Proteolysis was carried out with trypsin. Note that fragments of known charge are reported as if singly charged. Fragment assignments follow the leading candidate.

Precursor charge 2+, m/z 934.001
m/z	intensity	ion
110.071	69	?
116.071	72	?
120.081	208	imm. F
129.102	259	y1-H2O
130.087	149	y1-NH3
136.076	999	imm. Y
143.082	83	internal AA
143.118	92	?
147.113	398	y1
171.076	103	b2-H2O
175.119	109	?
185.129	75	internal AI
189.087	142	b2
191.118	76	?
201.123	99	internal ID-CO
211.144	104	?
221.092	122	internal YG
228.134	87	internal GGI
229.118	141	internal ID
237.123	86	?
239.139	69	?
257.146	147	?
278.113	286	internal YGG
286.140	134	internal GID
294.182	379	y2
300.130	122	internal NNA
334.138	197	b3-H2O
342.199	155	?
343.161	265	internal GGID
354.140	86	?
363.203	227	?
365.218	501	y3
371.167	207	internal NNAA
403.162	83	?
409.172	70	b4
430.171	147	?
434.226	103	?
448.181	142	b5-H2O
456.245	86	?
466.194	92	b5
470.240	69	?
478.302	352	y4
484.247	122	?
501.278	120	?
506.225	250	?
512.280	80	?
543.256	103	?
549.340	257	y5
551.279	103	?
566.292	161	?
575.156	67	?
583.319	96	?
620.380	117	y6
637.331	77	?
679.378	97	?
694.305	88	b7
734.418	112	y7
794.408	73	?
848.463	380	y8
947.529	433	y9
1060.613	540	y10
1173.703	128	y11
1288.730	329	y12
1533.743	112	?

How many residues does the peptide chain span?
Residue count: 18.

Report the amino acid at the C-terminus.
The residue is lysine (K).

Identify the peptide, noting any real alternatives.
STYGGIDILVNNAAIAFK
Certainty: confident, 99%